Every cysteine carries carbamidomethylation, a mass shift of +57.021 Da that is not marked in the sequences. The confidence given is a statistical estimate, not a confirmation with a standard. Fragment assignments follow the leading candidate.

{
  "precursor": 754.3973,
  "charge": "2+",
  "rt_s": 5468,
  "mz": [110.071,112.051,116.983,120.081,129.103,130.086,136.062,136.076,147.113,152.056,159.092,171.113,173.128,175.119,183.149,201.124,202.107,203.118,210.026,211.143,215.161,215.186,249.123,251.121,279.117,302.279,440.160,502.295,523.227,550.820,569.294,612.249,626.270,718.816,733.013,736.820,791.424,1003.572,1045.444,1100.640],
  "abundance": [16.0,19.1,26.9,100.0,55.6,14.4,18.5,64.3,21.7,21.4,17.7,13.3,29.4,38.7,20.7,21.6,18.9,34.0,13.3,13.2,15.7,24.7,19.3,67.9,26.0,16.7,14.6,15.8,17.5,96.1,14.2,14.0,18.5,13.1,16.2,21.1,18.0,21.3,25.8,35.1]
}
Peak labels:
imm(F)	120.081
y10(2+)	550.820
a2	251.121
y1-H2O	129.103
y10	1100.640
b2	279.117
y1	147.113
y9	1003.572
y9(2+)	502.295
y1-NH3	130.086
Top hit: FMEPPLEVFSALK - 0.90
Formula: C72H110N14O19S; Calculated monoisotopic mass: 1506.7792 Da; Explained intensity: 42%; Backbone bonds with an ion: 4 of 12; Taxon: Ectocarpus siliculosus; Measured neutral mass: 1506.780 Da; Order taken from the database: F1-M2, P5-L12

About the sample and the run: The sample derives from Ectocarpus siliculosus. Recorded for this sample: strain: Ec32; material: histones from isolated nuclei; extract: acid-extracted histones, SDS-PAGE gel band, protease digest. Protease used: trypsin. Which instrument and fragmentation? Q Exactive HF-X and HCD.